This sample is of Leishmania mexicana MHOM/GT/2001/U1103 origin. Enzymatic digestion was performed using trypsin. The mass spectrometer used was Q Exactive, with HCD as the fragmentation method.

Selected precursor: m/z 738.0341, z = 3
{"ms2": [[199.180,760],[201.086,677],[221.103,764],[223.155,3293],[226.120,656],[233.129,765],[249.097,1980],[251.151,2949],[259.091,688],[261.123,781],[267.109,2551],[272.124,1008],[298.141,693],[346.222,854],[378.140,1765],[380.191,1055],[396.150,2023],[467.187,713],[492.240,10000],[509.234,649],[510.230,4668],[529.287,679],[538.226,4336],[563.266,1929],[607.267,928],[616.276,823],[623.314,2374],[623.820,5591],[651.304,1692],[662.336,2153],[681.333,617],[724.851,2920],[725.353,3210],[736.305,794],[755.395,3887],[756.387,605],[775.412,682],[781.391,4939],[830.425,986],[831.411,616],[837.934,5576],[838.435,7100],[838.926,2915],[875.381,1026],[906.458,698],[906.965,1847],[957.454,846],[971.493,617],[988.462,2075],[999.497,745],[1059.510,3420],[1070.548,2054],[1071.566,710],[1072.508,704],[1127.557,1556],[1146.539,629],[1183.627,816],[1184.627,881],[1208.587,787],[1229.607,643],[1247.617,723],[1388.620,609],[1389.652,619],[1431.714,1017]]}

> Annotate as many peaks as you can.
* 492.240 = y3
* 607.267 = y4
* 736.305 = y5
* 623.820 = y10++
* 681.333 = y11++
* 724.851 = y12++
* 781.391 = y13++
* 837.934 = y14++
* 906.458 = y15++
* 272.124 = b3
* 538.226 = b5
* 651.304 = b6
* 875.381 = y6-NH3
* 988.462 = y7-NH3
* 1059.510 = y8-NH3
* 1229.607 = y10-NH3
* 510.230 = a5
* 623.314 = a6
* 378.140 = internal EEH-H2O
* 380.191 = internal EHL
* 396.150 = internal EEH
* 467.187 = internal AEEH
* 509.234 = internal EEHL
* 725.353 = y12++ isotope
* 838.435 = y14++ isotope

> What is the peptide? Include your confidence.
AAEEHLLSDGLALREDWMR, probability 0.99